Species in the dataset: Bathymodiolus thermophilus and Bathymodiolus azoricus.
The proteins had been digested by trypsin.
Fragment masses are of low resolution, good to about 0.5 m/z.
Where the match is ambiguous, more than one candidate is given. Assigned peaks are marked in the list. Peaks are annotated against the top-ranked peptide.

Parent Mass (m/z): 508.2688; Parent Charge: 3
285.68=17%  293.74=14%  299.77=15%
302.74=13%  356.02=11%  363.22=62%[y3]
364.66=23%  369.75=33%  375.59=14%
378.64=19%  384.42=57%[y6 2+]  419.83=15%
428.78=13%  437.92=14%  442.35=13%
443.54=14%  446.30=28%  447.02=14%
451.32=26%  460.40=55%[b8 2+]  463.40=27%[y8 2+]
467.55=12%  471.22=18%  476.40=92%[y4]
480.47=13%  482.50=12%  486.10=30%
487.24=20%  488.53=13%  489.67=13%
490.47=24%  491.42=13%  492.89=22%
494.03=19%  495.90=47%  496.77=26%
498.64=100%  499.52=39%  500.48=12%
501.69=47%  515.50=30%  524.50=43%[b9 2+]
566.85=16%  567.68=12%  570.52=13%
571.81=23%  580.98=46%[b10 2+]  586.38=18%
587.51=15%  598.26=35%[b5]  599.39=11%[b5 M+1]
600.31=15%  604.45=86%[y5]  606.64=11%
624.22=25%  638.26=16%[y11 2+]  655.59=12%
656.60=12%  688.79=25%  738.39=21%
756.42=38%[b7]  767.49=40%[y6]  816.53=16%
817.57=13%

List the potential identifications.
TFHIVSAYQLSEK
Assignment confidence: 99%
Other candidates: none close